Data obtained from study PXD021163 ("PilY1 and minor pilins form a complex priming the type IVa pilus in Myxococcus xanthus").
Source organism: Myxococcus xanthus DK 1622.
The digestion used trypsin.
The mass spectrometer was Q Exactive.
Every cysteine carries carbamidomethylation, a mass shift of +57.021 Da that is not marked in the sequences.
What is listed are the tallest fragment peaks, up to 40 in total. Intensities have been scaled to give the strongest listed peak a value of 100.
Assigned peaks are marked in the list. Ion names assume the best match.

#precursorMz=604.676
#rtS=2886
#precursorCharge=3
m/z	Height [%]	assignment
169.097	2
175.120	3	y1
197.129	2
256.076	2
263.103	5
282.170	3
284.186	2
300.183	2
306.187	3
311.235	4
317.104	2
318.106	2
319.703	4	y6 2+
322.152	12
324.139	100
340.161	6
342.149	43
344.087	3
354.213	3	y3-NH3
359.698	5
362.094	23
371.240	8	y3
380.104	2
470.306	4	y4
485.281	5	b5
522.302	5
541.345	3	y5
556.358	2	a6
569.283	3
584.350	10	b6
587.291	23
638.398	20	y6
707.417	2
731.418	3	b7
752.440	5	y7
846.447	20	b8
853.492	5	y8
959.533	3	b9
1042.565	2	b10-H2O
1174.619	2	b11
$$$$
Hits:
#1 RSGIAVFDITNPAVPVR | 0.99
Theoretical neutral mass: 1811.0054 Da
Explained intensity: 28%
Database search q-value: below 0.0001
From protein: Lipoprotein (MXAN_2423, Q1D9N0)
Protein positions: 236-252
Measured neutral mass: 1811.006 Da
Order not fixed by the main ion series: R1-A5, P15-V16